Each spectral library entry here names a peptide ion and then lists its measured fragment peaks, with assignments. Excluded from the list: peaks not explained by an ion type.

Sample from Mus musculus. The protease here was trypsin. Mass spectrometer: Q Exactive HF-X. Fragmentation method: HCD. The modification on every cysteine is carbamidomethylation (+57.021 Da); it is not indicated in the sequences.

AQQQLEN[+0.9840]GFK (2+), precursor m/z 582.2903
- (101.071,35) "immonium Q"
- (102.055,21) "immonium E"
- (120.081,15) "immonium F"
- (129.103,100) "y1-18"
- (130.086,29) "y1-17"
- (147.113,57) "y1"
- (183.077,40) "b2-17"
- (200.103,75) "b2"
- (351.203,28) "y3"
- (466.231,56) "y4"
- (473.735,26) "y8-18^2+"
- (537.762,15) "y9-18^2+"
- (573.784,18) "precursor-17^2+"
- (577.262,11) "y5-18"
- (595.270,29) "y5"
- (708.360,40) "y6"
- (819.389,11) "y7-17"
- (836.419,29) "y7"
- (947.451,48) "y8-17"
- (964.472,44) "y8"
Match probability: 0.99

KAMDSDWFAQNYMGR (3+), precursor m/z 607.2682
- (101.071,16) "immonium Q"
- (104.053,9) "immonium M"
- (120.081,77) "immonium F"
- (136.076,100) "immonium Y"
- (159.092,25) "immonium W"
- (175.119,15) "y1"
- (232.141,10) "y2"
- (363.180,13) "y3"
- (526.245,20) "y4"
- (640.287,34) "y5"
- (648.261,15) "b6"
- (751.321,12) "y6-17"
- (768.348,24) "y6"
- (822.357,6) "y7-17"
- (834.346,28) "b7"
- (839.385,23) "y7"
- (981.411,12) "b8"
Match probability: 0.99

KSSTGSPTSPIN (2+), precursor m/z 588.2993
- (133.061,100) "y1"
- (216.135,34) "b2"
- (343.198,63) "y3"
- (456.724,28) "b10-18^2+"
- (548.267,22) "b6"
- (746.364,21) "b8"
- (772.393,33) "y8"
- (815.393,65) "b9-18"
- (833.397,50) "b9"
- (1043.538,46) "b11"
Match probability: 0.99